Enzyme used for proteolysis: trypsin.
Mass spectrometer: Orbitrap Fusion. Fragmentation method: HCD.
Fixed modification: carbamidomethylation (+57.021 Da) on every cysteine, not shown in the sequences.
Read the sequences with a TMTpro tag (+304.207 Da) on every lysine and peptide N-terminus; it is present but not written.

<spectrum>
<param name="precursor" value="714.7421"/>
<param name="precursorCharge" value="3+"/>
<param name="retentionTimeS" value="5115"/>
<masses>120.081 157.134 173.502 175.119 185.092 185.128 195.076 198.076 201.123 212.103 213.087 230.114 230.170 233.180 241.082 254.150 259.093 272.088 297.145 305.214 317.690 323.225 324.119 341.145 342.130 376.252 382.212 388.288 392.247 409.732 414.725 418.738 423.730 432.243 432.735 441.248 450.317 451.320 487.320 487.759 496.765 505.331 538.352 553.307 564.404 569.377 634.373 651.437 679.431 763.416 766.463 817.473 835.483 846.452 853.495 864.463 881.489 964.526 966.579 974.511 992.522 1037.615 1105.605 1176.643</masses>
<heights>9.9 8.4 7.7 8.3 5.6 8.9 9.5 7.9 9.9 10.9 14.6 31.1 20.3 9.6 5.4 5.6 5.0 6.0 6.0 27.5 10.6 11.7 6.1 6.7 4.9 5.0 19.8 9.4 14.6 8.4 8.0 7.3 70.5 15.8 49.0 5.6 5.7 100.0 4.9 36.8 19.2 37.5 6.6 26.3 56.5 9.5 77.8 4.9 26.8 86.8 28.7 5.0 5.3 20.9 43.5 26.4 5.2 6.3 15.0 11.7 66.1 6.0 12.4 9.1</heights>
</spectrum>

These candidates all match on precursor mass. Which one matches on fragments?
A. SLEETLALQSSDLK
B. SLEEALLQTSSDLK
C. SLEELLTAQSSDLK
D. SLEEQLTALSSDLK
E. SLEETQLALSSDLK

Option E. Matching the b and y ions to the spectrum gives 10 for A, 9 for B, 9 for C, 13 for D and 15 for E.

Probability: 0.99
Interpreted peaks:
- 451.32: y1 +K
- 564.40: y2 +L
- 679.43: y3 +D
- 766.46: y4 +S
- 853.50: y5 +S
- 966.58: y6 +L
- 1037.62: y7 +A
- 392.25: b1 +S
- 505.33: b2 +L
- 634.37: b3 +E
- 763.42: b4 +E
- 864.46: b5 +T
- 992.52: b6 +Q
- 1105.61: b7 +L
- 1176.64: b8 +A
- 835.48: y5-H2O
- 418.74: y5-NH3++
- 487.32: b2-H2O
- 846.45: b5-H2O
- 974.51: b6-H2O
- 964.53: a6
- 157.13: internal-LA-CO
- 185.13: internal-LA
- 201.12: internal-LS
- 212.10: internal-TQ-H2O
- 230.11: internal-TQ
- 241.08: internal-EE-H2O
- 259.09: internal-EE
- 305.21: cleaved tag